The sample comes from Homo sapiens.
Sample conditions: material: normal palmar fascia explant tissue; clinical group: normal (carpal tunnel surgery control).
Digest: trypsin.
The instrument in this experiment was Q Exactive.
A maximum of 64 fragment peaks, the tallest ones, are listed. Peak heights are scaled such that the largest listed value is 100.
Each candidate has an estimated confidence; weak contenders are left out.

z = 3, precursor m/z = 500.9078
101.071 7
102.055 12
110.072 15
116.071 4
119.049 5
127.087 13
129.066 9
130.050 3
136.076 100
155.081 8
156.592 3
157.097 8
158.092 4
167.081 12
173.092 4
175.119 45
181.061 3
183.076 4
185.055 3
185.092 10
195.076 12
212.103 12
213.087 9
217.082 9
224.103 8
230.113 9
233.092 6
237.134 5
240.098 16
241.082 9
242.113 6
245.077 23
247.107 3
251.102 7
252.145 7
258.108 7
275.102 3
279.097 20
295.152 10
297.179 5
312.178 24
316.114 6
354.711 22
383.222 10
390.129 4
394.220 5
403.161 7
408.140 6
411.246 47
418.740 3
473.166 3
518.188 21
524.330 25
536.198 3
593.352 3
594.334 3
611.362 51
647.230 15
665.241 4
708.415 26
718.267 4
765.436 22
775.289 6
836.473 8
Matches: {"QEYDEAGPSIVHR": "confident, 99%"}
Modifications: none
Monoisotopic mass: 1499.7005 Da
Mass error: +0.7 ppm
Cleavages seen: 10 of 12
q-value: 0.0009
Neutral mass: 1499.702 Da
Marked peaks:
m/z 101.071: a1
m/z 102.055: Imm-E
m/z 110.072: Imm-H
m/z 127.087: GP-CO internal
m/z 129.066: AG internal
m/z 136.076: Imm-Y
m/z 155.081: GP internal
m/z 156.592: y2++
m/z 157.097: PS-CO internal
m/z 158.092: y1-NH3
m/z 167.081: PS-H2O internal
m/z 175.119: y1
m/z 185.092: PS internal
m/z 217.082: DE-CO internal
m/z 224.103: GPS-H2O internal
m/z 230.113: a2
m/z 237.134: VH internal
m/z 240.098: b2-H2O
m/z 241.082: b2-NH3
m/z 242.113: GPS internal
m/z 245.077: DE internal
m/z 251.102: YD-CO internal
m/z 258.108: b2
m/z 279.097: YD internal
m/z 295.152: y2-NH3
m/z 297.179: y5-H2O++
m/z 312.178: y2
m/z 316.114: DEA internal
m/z 354.711: y6++
m/z 383.222: y7++
m/z 390.129: EYD-H2O internal
m/z 394.220: y3-NH3
m/z 403.161: b3-H2O
m/z 408.140: EYD internal
m/z 411.246: y3
m/z 418.740: y8++
m/z 518.188: b4-H2O
m/z 524.330: y4
m/z 536.198: b4
m/z 593.352: y5-H2O
m/z 594.334: y5-NH3
m/z 611.362: y5
m/z 647.230: b5-H2O
m/z 665.241: b5
m/z 708.415: y6
m/z 718.267: b6-H2O
m/z 765.436: y7
m/z 775.289: b7-H2O
m/z 836.473: y8